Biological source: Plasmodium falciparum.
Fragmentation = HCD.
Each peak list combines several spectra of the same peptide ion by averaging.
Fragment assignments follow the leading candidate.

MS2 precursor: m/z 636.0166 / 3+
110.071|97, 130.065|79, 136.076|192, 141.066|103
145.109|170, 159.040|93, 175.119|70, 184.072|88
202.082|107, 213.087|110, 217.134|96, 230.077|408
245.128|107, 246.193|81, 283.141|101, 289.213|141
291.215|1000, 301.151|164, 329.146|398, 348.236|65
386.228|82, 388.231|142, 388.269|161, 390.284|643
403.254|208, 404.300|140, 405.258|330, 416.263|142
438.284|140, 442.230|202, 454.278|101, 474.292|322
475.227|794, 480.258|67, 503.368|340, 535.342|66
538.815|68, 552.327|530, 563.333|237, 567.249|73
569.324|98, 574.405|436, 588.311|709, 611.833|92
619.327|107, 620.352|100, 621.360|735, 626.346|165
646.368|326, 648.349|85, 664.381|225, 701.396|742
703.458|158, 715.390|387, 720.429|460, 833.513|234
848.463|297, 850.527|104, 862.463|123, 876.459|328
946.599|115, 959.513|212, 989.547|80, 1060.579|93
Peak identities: {"291.215": "y1", "405.258": "y2", "552.327": "y3", "715.390": "y4", "862.463": "y5", "959.513": "y6", "480.258": "y6 2+", "475.227": "b3", "588.311": "b4", "701.396": "b5", "848.463": "b6", "388.231": "y2-NH3", "136.076": "Y immonium", "145.109": "tag ion"}
Sequence: [+144.1021]-QSDILFVPFYFNK[+144.1021] (prob. 0.99)
Monoisotopic mass: 1905.0280 Da
Cleavages seen: 10 of 12